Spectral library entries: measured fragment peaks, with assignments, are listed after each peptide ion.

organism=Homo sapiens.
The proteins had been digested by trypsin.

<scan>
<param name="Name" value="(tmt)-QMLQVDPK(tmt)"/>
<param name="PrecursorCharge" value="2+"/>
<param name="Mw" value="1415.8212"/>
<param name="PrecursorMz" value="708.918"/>
<mass>473.328 230.170 944.507 376.276 358.229 593.312 489.269 730.414 602.354 824.471 942.440 475.344 330.234 377.237 1262.649 1261.669 349.244 829.482 175.119 173.150 1040.543 650.335 1258.672 702.415 186.152 1187.627 813.396 785.404 619.376 604.387 188.160 176.160 927.482 1041.519 574.361 767.450 588.362 102.056 461.274 175.156</mass>
<rel_int>9999 5663 2719 2307 2127 1778 1770 1758 1250 1159 881 858 825 724 690 561 526 509 484 483 437 390 379 373 370 362 360 359 334 328 313 305 280 276 256 164 161 158 148 143</rel_int>
<assignment>"y2" "intact tag" "b6" "y1" "b1" "" "b2" "b4" "b3" "" "" "" "a1" "" "" "" "" "b5" "" "" "" "" "" "a4" "" "" "" "" "" "" "" "" "b6-NH3" "" "a3" "" "" "" "a2" ""</assignment>
</scan>
Assignment confidence: 99%

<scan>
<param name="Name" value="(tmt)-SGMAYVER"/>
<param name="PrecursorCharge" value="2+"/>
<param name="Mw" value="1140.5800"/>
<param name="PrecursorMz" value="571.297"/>
<mass>175.119 576.302 739.365 136.076 230.170 505.265 983.460 711.370 158.092 838.431 112.087 116.071 912.424 269.124 287.135 548.307 825.394 374.225 967.470 110.072 317.203 477.270 188.159 966.433 473.331 289.207 186.154 102.055 637.326 229.117 969.454 304.162 115.087 386.205 361.211 810.444 260.106 549.265 173.149 201.123</mass>
<rel_int>9999 8817 7543 4868 4421 3276 2347 2208 1542 1495 1422 1388 1363 1304 1266 1222 1186 1094 1093 956 931 873 871 713 679 631 622 598 590 573 570 542 538 510 503 494 452 448 439 420</rel_int>
<assignment>"y1" "b4" "b5" "imm(Y)" "intact tag" "b3" "" "a5" "y1-NH3" "b6" "imm(R-NH3)" "" "" "" "y2-NH3" "a4" "y7" "b2" "b7" "" "b1" "a3" "" "" "" "a1" "" "imm(E)" "y5" "int VE" "" "y2" "" "y3-NH3" "" "a6" "int GMA" "y4-NH3" "" "int VE-CO"</assignment>
</scan>
Assignment confidence: 99%